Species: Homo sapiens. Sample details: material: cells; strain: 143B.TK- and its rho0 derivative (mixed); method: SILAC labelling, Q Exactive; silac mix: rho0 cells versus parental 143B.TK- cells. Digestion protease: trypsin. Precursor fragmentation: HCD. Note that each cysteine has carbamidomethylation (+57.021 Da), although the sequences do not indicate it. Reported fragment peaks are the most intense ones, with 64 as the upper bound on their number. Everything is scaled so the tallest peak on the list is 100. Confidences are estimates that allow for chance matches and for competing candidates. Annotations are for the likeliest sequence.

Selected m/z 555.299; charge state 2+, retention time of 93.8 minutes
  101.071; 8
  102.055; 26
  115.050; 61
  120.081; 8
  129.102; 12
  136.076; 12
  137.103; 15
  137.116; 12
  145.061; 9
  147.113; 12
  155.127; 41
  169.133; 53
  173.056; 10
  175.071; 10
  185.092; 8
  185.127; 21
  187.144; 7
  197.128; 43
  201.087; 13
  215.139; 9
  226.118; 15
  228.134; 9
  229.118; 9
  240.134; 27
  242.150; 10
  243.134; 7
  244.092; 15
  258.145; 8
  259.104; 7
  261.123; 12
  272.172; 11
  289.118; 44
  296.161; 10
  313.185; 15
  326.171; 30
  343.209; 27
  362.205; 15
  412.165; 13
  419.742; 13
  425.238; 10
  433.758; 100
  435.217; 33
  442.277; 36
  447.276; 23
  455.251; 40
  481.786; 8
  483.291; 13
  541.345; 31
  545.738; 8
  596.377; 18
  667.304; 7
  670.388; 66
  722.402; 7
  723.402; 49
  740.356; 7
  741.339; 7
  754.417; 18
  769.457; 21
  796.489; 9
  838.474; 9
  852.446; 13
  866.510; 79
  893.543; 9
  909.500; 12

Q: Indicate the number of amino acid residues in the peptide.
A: 10 residues long.

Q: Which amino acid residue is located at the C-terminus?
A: Residue: arginine (R).

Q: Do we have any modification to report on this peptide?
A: Modified: yes (carbamylation on the N-terminus).

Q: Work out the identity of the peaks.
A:
ion	m/z
y2	272.172
y3	343.209
y4	442.277
y5	541.345
y6	670.388
y7	769.457
y8	866.510
y8(2+)	433.758
b1	115.050
b2	244.092
int. EPV	326.171
int. PVEV	425.238
Imm-E	102.055

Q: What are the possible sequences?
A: [Carbamyl]-AEPVEVVAPR [firm, 99%]

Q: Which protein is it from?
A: Poly [ADP-ribose] polymerase 1 (PARP1, P09874), residues 487 to 496.

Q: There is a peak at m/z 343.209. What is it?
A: The ion y3 gives the peak at m/z 343.209; it corresponds to the last 3 residues (APR), charge 1+.

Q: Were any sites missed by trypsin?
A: None.

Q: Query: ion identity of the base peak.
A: The peak at m/z 433.758 comes from y8(2+), that is, the last 8 residues (PVEVVAPR), charge 2+.